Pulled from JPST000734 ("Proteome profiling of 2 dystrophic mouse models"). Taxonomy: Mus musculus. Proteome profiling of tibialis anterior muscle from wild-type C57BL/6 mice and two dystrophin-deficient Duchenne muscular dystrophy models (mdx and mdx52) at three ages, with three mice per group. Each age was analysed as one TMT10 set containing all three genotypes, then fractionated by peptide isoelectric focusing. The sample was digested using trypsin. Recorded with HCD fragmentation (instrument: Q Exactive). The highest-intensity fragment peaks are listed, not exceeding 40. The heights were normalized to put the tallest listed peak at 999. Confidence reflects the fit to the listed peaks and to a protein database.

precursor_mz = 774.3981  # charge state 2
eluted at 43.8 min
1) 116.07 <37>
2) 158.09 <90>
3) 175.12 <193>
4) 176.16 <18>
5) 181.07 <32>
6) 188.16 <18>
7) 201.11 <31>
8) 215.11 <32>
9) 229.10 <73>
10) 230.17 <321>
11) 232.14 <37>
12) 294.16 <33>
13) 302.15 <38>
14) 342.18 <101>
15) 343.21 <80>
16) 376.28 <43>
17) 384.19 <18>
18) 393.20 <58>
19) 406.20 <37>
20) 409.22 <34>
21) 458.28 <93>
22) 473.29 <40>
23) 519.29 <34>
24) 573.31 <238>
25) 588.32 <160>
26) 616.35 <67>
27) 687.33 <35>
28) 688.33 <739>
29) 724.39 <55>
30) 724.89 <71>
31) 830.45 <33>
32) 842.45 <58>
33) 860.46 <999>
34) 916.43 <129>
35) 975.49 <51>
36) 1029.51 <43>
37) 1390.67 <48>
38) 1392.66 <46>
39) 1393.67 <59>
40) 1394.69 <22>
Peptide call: [TMT6plex]-K[Succinyl]DDPMLLSSGR (high)
Calculated monoisotopic mass: 1546.7864 Da | Share of listed intensity explained: 77% | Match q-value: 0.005 | Protein: Protein-L-isoaspartate(D-aspartate) O-methyltransferase (Pcmt1, P23506) | Position in protein: 125-135
Peak annotations: 158.09: y1-NH3 | 175.12: y1 | 201.11: internal-PM-CO | 215.11: y2-NH3 | 229.10: internal-PM | 230.17: whole tag | 232.14: y2 | 302.15: y3-NH3 | 342.18: internal-PML | 406.20: y4 | 458.28: b1 | 519.29: y5 | 573.31: b2 | 688.33: b3 | 842.45: y8-H2O | 860.46: y8 | 916.43: b5 | 975.49: y9 | 1029.51: b6